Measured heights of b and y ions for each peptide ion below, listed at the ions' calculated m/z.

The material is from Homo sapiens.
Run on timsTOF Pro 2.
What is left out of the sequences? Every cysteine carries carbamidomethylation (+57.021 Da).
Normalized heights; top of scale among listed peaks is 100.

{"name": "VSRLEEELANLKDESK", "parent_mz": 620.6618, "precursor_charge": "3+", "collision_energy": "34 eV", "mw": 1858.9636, "peaks": {"452.74": [98, "y8++"],"478.21": [99, "y4+"],"478.76": [73, "b8++"],"585.34": [60, "b5+"],"606.31": [100, "y5+"],"714.38": [26, "b6+"],"719.39": [84, "y6+"],"749.40": [86, "b13++"],"833.44": [61, "y7+"],"843.42": [71, "b7+"],"904.47": [74, "y8+"],"956.50": [67, "b8+"],"1027.54": [26, "b9+"]}}

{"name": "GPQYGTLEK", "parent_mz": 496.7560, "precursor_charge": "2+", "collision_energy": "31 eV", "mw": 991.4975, "peaks": {"276.16": [83, "y2+"],"283.14": [57, "b3+"],"389.24": [58, "y3+"],"490.29": [58, "y4+"],"547.31": [61, "y5+"],"710.37": [100, "y6+"],"717.36": [28, "b7+"],"838.43": [41, "y7+"],"846.40": [38, "b8+"]}}

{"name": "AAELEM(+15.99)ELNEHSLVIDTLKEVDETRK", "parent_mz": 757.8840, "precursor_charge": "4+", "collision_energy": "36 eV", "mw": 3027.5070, "peaks": {"747.40": [100, "y6+"],"790.33": [54, "b7+"],"876.44": [62, "y7+"],"903.41": [79, "b8+"],"1004.54": [74, "y8+"],"1063.56": [78, "y18++"]}}

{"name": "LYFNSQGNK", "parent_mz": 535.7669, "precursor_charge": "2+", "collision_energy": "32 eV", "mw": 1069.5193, "peaks": {"318.18": [40, "y3+"],"446.24": [18, "y4+"],"533.27": [23, "y5+"],"625.30": [8, "b5+"],"647.31": [24, "y6+"],"753.36": [14, "b6+"],"794.38": [100, "y7+"],"957.44": [18, "y8+"]}}

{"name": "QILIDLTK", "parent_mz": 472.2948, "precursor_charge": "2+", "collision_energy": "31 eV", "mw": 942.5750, "peaks": {"248.16": [78, "y2+"],"361.24": [47, "y3+"],"476.27": [72, "y4+"],"583.34": [45, "b5+"],"589.36": [100, "y5+"],"702.44": [59, "y6+"],"815.52": [71, "y7+"]}}

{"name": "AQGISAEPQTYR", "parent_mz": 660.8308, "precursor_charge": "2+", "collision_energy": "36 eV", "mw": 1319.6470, "peaks": {"257.12": [71, "b3+"],"370.21": [20, "b4+"],"528.28": [31, "b6+"],"657.32": [28, "b7+"],"664.34": [66, "y5+"],"793.38": [44, "y6+"],"864.42": [42, "y7+"],"951.45": [100, "y8+"],"1064.54": [20, "y9+"],"1121.56": [36, "y10+"]}}

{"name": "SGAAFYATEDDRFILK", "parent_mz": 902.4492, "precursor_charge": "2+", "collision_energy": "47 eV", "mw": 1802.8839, "peaks": {"216.10": [100, "b3+"],"287.14": [22, "b4+"],"373.28": [9, "y3+"],"434.20": [53, "b5+"],"597.27": [65, "b6+"],"668.30": [60, "b7+"],"791.48": [21, "y6+"],"898.39": [50, "b9+"],"906.50": [51, "y7+"],"1035.55": [54, "y8+"],"1128.45": [59, "b11+"],"1136.59": [20, "y9+"],"1207.63": [10, "y10+"],"1370.70": [52, "y11+"],"1517.76": [26, "y12+"],"1544.70": [40, "b14+"]}}

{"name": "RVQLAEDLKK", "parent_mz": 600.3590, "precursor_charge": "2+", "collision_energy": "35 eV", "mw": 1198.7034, "peaks": {"275.21": [73, "y2+"],"388.29": [39, "y3+"],"497.32": [34, "b4+"],"568.36": [64, "b5+"],"697.40": [55, "b6+"],"703.40": [21, "y6+"],"812.43": [100, "b7+"],"925.51": [56, "b8+"],"944.54": [40, "y8+"],"1043.61": [43, "y9+"],"1053.61": [15, "b9+"]}}

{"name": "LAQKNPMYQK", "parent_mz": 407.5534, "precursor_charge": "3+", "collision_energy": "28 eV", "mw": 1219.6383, "peaks": {"313.19": [83, "b3+"],"438.23": [76, "y3+"],"555.32": [77, "b5+"],"569.28": [58, "y4+"],"666.33": [100, "y5+"],"780.37": [45, "y6+"],"783.42": [51, "b7+"],"908.47": [95, "y7+"]}}

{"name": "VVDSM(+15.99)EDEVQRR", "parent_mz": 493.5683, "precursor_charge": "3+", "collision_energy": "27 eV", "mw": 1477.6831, "peaks": {"539.75": [19, "y8++"],"583.27": [34, "y9++"],"640.78": [100, "y10++"],"687.39": [8, "y5+"],"690.31": [15, "y11++"]}}